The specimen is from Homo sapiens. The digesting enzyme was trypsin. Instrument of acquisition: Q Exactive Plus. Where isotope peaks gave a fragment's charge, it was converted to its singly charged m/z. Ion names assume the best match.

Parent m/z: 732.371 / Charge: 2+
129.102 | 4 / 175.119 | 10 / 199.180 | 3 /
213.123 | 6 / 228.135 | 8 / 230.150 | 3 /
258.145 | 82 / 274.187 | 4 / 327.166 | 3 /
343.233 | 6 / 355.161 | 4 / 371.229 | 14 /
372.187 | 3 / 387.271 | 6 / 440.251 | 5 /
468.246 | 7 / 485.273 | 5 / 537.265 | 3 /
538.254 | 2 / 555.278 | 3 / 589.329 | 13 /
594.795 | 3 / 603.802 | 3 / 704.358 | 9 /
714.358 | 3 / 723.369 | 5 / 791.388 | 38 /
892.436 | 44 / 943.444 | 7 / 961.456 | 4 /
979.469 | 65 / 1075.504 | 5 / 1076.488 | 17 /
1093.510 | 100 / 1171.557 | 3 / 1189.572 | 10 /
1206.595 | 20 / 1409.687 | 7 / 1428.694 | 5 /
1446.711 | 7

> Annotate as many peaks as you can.
175.12 -> y1 +R; 274.19 -> y2 +V; 387.27 -> y3 +L; 589.33 -> y5 +SD; 704.36 -> y6 +D; 791.39 -> y7 +S; 892.44 -> y8 +T; 979.47 -> y9 +S; 1093.51 -> y10 +N; 1206.60 -> y11 +L; 603.80 -> y11^2; 258.15 -> b3 +SGL; 371.23 -> b4 +L; 485.27 -> b5 +N; 961.46 -> y9-H2O; 1075.50 -> y10-H2O; 1076.49 -> y10-NH3; 538.25 -> y10-H2O^2; 1189.57 -> y11-NH3; 594.80 -> y11-H2O^2; 468.25 -> b5-NH3; 555.28 -> b6-NH3; 230.15 -> a3; 343.23 -> a4; 723.37 -> precursor-H2O^2; 228.14 -> internal LN

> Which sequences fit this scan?
SGLLNSTSDSDLVR (confidence 0.99)

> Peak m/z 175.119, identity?
The ion y1 gives the peak at m/z 175.119; it corresponds to the last residue (R), charge 1+.

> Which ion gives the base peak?
It is y10 at m/z 1093.510: the last 10 residues (NSTSDSDLVR), charge 1+.